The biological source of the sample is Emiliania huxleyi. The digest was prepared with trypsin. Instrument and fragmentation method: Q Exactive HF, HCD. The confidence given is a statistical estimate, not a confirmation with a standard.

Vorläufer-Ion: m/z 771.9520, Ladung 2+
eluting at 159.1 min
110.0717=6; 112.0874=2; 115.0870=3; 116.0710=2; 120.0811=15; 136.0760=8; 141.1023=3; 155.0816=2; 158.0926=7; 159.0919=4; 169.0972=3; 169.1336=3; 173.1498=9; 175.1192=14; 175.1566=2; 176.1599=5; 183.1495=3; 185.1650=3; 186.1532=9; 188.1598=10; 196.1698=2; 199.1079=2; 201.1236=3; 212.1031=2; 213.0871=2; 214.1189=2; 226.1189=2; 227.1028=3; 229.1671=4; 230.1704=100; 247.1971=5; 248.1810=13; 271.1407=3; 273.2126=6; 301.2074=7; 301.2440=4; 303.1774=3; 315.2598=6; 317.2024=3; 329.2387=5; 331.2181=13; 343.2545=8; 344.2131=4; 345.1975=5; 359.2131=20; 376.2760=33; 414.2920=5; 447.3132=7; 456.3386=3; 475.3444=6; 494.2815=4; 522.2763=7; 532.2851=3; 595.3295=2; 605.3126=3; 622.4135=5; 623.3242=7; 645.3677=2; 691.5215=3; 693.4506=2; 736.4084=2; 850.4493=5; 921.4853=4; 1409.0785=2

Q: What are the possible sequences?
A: (+229.16)-EYTINAFVK(+229.16)
ID confidence: 99%

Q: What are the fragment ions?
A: 120.0811 = Imm-F, 136.0760 = Imm-Y, 230.1704 = whole tag, 331.2181 = a1, 359.2131 = b1, 376.2760 = y1, 475.3444 = y2, 494.2815 = a2, 522.2763 = b2, 595.3295 = a3, 605.3126 = b3-H2O, 622.4135 = y3, 623.3242 = b3, 693.4506 = y4, 736.4084 = b4, 850.4493 = b5, 921.4853 = b6

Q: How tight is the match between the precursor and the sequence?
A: The calculated m/z is 771.9502, so the error is +2.3 ppm.

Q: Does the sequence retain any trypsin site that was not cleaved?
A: No missed cleavages.